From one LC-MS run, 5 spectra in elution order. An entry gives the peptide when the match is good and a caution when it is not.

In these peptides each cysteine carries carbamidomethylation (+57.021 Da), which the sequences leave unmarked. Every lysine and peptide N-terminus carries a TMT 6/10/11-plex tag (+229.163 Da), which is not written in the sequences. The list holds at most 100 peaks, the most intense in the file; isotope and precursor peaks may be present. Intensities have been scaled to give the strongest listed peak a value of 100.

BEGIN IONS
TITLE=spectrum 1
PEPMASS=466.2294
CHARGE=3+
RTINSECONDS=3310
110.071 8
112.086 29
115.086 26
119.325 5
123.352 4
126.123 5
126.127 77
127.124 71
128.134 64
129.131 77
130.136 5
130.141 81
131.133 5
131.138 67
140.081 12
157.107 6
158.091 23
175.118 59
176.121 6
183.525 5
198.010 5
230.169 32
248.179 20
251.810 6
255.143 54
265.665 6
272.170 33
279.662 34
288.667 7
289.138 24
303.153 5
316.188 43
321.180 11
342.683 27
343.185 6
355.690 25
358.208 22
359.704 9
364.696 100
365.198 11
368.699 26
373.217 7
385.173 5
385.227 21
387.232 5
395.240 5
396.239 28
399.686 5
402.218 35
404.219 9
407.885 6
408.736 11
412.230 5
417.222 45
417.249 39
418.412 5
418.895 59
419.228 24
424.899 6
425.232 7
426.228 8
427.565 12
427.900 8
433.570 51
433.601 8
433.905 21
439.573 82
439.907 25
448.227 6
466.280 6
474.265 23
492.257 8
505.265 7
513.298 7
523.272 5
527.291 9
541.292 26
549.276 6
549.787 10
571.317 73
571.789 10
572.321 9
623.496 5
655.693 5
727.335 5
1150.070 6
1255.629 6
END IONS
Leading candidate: GDRTS[Phospho]PTTPR
ID confidence: 0.65
Alternatives: GDRT[Phospho]SPTTPR (0.35)
Protein's organism: Chlamydomonas reinhardtii
Measured neutral mass: 1395.666 Da
Peak labels (best match):
m/z 112.086: immonium R-NH3
m/z 126.123: tag reporter
m/z 126.127: tag reporter
m/z 127.124: tag reporter
m/z 128.134: tag reporter
m/z 129.131: tag reporter
m/z 130.136: tag reporter
m/z 130.141: tag reporter
m/z 131.133: tag reporter
m/z 131.138: tag reporter
m/z 157.107: y1-H2O
m/z 158.091: y1-NH3
m/z 175.118: y1
m/z 176.121: y1 iso1
m/z 230.169: cleaved tag
m/z 255.143: y2-NH3
m/z 272.170: y2
m/z 279.662: b3^2
m/z 321.180: b4-H2O^2
m/z 364.696: b5-H3PO4^2
m/z 365.198: b5-H3PO4^2 iso1
m/z 373.217: y3
m/z 402.218: b2
m/z 433.570: parent-H3PO4^3
m/z 433.905: parent-H3PO4^3 iso1
m/z 474.265: y4
m/z 541.292: b3-NH3
m/z 571.317: y5
m/z 572.321: y5 iso1

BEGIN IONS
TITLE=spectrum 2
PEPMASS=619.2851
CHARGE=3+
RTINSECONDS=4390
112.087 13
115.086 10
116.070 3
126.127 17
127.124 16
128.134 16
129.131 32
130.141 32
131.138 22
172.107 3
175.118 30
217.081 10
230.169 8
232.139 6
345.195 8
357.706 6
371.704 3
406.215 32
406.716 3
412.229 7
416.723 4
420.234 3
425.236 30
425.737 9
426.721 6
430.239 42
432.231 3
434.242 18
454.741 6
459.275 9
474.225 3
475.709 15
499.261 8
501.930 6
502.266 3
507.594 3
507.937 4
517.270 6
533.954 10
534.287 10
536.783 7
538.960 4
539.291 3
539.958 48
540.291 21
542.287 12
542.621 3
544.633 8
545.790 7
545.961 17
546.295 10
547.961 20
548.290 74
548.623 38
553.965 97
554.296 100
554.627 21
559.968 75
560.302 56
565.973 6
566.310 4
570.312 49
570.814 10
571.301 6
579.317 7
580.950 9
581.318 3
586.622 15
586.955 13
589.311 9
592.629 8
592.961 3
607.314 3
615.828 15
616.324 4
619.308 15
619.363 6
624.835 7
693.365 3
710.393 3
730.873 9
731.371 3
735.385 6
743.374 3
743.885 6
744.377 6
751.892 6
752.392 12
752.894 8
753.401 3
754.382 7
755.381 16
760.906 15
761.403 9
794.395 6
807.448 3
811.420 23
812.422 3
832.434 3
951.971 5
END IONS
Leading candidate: DRSPGS[Phospho]PPRS[Phospho]PTGR
ID confidence: 0.95
Alternatives: -
Chemical formula: C67[13C]4H121N24[15N]O29P2
Theoretical neutral mass: 1854.8342 Da
Precursor error: -0.4 ppm
Share of listed intensity explained: 32%
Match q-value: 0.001
Protein's organism: Chlamydomonas reinhardtii
Measured neutral mass: 1854.833 Da
Peak labels:
m/z 112.087: immonium R-NH3
m/z 126.127: tag reporter
m/z 127.124: tag reporter
m/z 128.134: tag reporter
m/z 129.131: tag reporter
m/z 130.141: tag reporter
m/z 131.138: tag reporter
m/z 175.118: y1
m/z 230.169: cleaved tag
m/z 232.139: y2
m/z 345.195: b1
m/z 371.704: b5^2
m/z 406.215: b6-H3PO4^2
m/z 406.716: b6-H3PO4^2 iso1
m/z 412.229: y4-H2O
m/z 425.236: y8-H3PO4^2
m/z 425.737: y8-H3PO4^2 iso1
m/z 430.239: y4
m/z 454.741: b7-H3PO4^2
m/z 474.225: y8^2
m/z 499.261: y5-H3PO4
m/z 570.312: b3-H2O
m/z 571.301: b3-NH3
m/z 581.318: b9-H3PO4^2
m/z 586.622: parent-H3PO4^3
m/z 586.955: parent-H3PO4^3 iso1
m/z 811.420: b6-H3PO4
m/z 812.422: b6-H3PO4 iso1

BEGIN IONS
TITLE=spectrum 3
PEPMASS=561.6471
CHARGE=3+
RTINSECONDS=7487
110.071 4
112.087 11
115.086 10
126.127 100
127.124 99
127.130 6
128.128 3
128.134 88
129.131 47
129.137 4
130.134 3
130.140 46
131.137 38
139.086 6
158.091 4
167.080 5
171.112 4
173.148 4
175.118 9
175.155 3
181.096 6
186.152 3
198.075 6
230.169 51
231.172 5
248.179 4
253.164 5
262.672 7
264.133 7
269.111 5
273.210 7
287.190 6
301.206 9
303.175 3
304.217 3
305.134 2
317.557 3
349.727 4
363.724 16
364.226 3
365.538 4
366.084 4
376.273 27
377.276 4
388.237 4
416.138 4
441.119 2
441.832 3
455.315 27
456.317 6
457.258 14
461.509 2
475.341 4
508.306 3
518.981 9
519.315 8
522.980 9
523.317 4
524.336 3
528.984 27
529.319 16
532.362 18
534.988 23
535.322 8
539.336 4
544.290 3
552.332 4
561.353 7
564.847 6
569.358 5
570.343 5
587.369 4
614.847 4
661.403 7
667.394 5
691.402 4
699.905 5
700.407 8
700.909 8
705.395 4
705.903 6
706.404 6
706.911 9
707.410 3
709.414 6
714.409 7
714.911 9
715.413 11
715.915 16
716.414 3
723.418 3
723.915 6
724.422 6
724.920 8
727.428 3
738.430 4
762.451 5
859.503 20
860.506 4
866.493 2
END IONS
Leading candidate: ASS[Phospho]LRPTEGVK
ID confidence: 0.95
Alternatives: -
Chemical formula: C64[13C]8H126N17[15N]2O24P
Theoretical neutral mass: 1681.9170 Da
Precursor error: +1.5 ppm
Share of listed intensity explained: 64%
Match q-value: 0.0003
Protein's organism: Chlamydomonas reinhardtii
Measured neutral mass: 1681.919 Da
Peak labels:
m/z 112.087: immonium R-NH3
m/z 126.127: tag reporter
m/z 127.124: tag reporter
m/z 127.130: tag reporter
m/z 128.128: tag reporter
m/z 128.134: tag reporter
m/z 129.131: tag reporter
m/z 129.137: tag reporter
m/z 130.134: tag reporter
m/z 130.140: tag reporter
m/z 131.137: tag reporter
m/z 230.169: cleaved tag
m/z 231.172: cleaved tag iso1
m/z 273.210: a1
m/z 301.206: b1
m/z 363.724: b5-H3PO4^2
m/z 364.226: b5-H3PO4^2 iso1
m/z 376.273: y1
m/z 377.276: y1 iso1
m/z 388.237: b2
m/z 457.258: b3-H3PO4
m/z 475.341: y2
m/z 508.306: y7^2
m/z 528.984: parent-H3PO4^3
m/z 529.319: parent-H3PO4^3 iso1
m/z 532.362: y3
m/z 564.847: y8^2
m/z 570.343: b4-H3PO4
m/z 661.403: y4
m/z 762.451: y5
m/z 859.503: y6
m/z 860.506: y6 iso1

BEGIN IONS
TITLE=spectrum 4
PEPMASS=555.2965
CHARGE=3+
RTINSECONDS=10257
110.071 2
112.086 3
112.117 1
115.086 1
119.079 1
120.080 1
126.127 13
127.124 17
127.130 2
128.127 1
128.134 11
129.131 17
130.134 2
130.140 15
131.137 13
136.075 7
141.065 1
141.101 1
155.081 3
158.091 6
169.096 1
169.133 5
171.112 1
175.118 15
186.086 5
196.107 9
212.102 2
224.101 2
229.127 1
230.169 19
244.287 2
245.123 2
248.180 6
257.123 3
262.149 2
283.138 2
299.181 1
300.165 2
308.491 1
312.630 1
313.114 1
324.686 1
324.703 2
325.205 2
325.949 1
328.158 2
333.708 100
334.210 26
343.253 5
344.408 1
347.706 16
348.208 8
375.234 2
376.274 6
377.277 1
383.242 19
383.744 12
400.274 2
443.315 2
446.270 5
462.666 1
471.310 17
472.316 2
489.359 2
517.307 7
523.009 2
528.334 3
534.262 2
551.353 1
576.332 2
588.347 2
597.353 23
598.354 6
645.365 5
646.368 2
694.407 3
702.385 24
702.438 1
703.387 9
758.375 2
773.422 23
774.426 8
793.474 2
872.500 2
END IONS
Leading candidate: LGAGS[Phospho]PVAGGAAALSR
ID confidence: 0.99
Alternatives: -
Chemical formula: C65[13C]4H120N20[15N]O24P
Theoretical neutral mass: 1662.8657 Da
Precursor error: +1.2 ppm
Share of listed intensity explained: 52%
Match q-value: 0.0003
Protein's organism: Chlamydomonas reinhardtii
Measured neutral mass: 1662.868 Da
Peak labels:
m/z 112.086: immonium R-NH3
m/z 126.127: tag reporter
m/z 127.124: tag reporter
m/z 127.130: tag reporter
m/z 128.127: tag reporter
m/z 128.134: tag reporter
m/z 129.131: tag reporter
m/z 130.134: tag reporter
m/z 130.140: tag reporter
m/z 131.137: tag reporter
m/z 158.091: y1-NH3
m/z 175.118: y1
m/z 186.086: int. GAG
m/z 230.169: cleaved tag
m/z 245.123: y2-NH3
m/z 257.123: int. AGGA
m/z 262.149: y2
m/z 343.253: b1
m/z 375.234: y3
m/z 400.274: b2
m/z 443.315: a3
m/z 446.270: y4
m/z 471.310: b3
m/z 472.316: b3 iso1
m/z 517.307: y5
m/z 528.334: b4
m/z 588.347: y6
m/z 597.353: b5-H3PO4
m/z 598.354: b5-H3PO4 iso1
m/z 645.365: y7
m/z 646.368: y7 iso1
m/z 694.407: b6-H3PO4
m/z 702.385: y8
m/z 703.387: y8 iso1
m/z 773.422: y9
m/z 774.426: y9 iso1
m/z 793.474: b7-H3PO4

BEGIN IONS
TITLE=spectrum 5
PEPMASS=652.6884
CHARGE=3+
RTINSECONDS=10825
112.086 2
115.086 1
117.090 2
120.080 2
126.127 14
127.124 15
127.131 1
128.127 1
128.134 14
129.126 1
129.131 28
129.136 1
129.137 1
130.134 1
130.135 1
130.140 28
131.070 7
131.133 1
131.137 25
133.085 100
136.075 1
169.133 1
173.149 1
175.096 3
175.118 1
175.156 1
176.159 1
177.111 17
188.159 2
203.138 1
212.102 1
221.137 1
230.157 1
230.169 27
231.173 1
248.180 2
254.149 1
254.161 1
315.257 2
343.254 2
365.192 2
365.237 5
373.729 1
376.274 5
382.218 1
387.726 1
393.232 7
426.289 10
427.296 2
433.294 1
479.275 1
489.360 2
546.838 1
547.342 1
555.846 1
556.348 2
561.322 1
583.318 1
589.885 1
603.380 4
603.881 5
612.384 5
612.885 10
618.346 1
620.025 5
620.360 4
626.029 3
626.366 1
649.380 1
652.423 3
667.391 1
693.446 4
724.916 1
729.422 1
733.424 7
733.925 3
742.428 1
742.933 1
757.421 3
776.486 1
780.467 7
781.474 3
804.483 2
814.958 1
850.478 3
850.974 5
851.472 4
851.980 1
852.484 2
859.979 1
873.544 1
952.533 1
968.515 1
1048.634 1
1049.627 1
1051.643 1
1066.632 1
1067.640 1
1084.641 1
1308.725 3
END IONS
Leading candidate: YPAGRPNPT[Phospho]GFLK
ID confidence: 0.90
Alternatives: -
Chemical formula: C82[13C]8H141N20[15N]2O24P
Theoretical neutral mass: 1955.0436 Da
Precursor error: -0.1 ppm
Share of listed intensity explained: 47%
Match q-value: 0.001
Protein's organism: Chlamydomonas reinhardtii
Measured neutral mass: 1955.043 Da
Peak labels:
m/z 112.086: immonium R-NH3
m/z 120.080: immonium F
m/z 126.127: tag reporter
m/z 127.124: tag reporter
m/z 127.131: tag reporter
m/z 128.127: tag reporter
m/z 128.134: tag reporter
m/z 129.126: tag reporter
m/z 129.131: tag reporter
m/z 129.136: tag reporter
m/z 129.137: tag reporter
m/z 130.134: tag reporter
m/z 130.135: tag reporter
m/z 130.140: tag reporter
m/z 131.133: tag reporter
m/z 131.137: tag reporter
m/z 136.075: immonium Y
m/z 230.169: cleaved tag
m/z 231.173: cleaved tag iso1
m/z 365.237: a1
m/z 376.274: y1
m/z 387.726: b5^2
m/z 393.232: b1
m/z 489.360: y2
m/z 561.322: b3
m/z 583.318: b9-H3PO4^2
m/z 618.346: b4
m/z 620.025: parent-H3PO4^3
m/z 620.360: parent-H3PO4^3 iso1
m/z 649.380: y10-H3PO4^2
m/z 693.446: y4
m/z 733.424: y12-H3PO4^2
m/z 733.925: y12-H3PO4^2 iso1
m/z 757.421: b5-NH3
m/z 776.486: y5-H3PO4
m/z 873.544: y6-H3PO4
m/z 968.515: b7-NH3
m/z 1084.641: y8-H3PO4

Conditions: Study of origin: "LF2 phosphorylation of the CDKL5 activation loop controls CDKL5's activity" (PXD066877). The sample was obtained from Chlamydomonas reinhardtii. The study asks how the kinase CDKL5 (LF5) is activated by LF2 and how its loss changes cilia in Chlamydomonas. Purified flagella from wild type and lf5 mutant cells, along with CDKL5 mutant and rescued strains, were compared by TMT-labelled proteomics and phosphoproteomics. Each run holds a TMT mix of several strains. Conditions of this sample: method: TMT 6-plex, Q Exactive Plus. Cleavage enzyme: trypsin. Note that fragmentation was by HCD.